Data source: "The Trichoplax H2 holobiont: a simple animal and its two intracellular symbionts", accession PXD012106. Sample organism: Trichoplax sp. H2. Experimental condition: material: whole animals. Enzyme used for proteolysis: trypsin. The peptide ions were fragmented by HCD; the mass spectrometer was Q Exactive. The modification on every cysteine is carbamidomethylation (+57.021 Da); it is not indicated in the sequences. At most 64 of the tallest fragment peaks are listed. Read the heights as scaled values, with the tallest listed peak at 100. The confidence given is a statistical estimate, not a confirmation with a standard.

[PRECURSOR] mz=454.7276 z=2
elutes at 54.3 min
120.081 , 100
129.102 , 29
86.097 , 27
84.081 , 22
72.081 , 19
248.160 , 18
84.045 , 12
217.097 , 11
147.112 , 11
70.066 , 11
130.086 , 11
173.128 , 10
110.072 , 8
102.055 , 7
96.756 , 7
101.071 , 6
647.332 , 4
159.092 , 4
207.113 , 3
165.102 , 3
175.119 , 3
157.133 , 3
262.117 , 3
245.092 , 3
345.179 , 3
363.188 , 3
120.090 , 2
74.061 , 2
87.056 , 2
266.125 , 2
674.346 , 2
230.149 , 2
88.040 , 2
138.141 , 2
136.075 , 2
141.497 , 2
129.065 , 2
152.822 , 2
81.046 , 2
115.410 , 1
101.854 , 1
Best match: FNGNIDTK, probable, 95%
Molecular formula: C39H61N11O14
Share of listed intensity explained: 66%
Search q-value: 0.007
Precursor neutral mass: 907.441 Da
Order taken from the database: F1-N2, G3-I5
Peak annotations:
120.081 , 100 <Imm-F>
129.102 , 29 <y1-H2O>
86.097 , 27 <Imm-L/I>
84.081 , 22 <Imm-K-NH3>
72.081 , 19 <n/a>
248.160 , 18 <y2>
84.045 , 12 <n/a>
217.097 , 11 <n/a>
147.112 , 11 <y1>
70.066 , 11 <n/a>
130.086 , 11 <y1-NH3>
173.128 , 10 <n/a>
110.072 , 8 <n/a>
102.055 , 7 <n/a>
96.756 , 7 <n/a>
101.071 , 6 <n/a>
647.332 , 4 <y6>
159.092 , 4 <n/a>
207.113 , 3 <n/a>
165.102 , 3 <n/a>
175.119 , 3 <n/a>
157.133 , 3 <n/a>
262.117 , 3 <b2>
245.092 , 3 <b2-NH3>
345.179 , 3 <y3-H2O>
363.188 , 3 <y3>
120.090 , 2 <n/a>
74.061 , 2 <Imm-T>
87.056 , 2 <Imm-N>
266.125 , 2 <n/a>
674.346 , 2 <n/a>
230.149 , 2 <y2-H2O>
88.040 , 2 <Imm-D>
138.141 , 2 <n/a>
136.075 , 2 <n/a>
141.497 , 2 <n/a>
129.065 , 2 <n/a>
152.822 , 2 <n/a>
81.046 , 2 <n/a>
115.410 , 1 <n/a>
101.854 , 1 <n/a>